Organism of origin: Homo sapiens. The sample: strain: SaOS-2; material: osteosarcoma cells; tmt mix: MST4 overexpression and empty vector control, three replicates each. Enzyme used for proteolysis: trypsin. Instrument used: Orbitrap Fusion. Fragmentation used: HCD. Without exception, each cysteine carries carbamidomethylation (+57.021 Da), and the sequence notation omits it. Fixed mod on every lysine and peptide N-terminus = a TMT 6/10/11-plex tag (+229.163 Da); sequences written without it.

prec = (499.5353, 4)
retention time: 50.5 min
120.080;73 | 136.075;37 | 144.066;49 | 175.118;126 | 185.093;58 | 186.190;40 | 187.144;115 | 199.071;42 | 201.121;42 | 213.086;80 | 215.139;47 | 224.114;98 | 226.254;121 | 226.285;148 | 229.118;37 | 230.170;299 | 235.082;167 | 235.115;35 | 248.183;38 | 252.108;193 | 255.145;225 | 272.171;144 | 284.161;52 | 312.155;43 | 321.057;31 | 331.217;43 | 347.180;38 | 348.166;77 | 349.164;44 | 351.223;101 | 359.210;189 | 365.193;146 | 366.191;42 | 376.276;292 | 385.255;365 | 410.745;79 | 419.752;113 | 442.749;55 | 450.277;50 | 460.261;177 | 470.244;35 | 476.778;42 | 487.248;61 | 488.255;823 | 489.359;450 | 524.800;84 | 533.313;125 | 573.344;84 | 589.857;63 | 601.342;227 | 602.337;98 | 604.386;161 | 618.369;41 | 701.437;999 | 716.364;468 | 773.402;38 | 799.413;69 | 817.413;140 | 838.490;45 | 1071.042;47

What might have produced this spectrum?
EELDTLLNHPDIK [99%]

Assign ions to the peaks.
PD-CO internal 185.093, TL-CO internal 187.144, LD-CO internal 201.121, PD internal 213.086, TL internal 215.139, NH-CO internal 224.114, LD internal 229.118, whole tag 230.170, NH internal 252.108, a1 331.217, NHP internal 349.164, y4++ 351.223, b1 359.210, LNH internal 365.193, y1 376.276, y5-H2O++ 410.745, y5++ 419.752, a2 460.261, b2-H2O 470.244, y6++ 476.778, b2 488.255, y2 489.359, y7-NH3++ 524.800, y7++ 533.313, a3 573.344, y8++ 589.857, b3 601.342, y3 604.386, y4 701.437, b4 716.364, b5 817.413, y5 838.490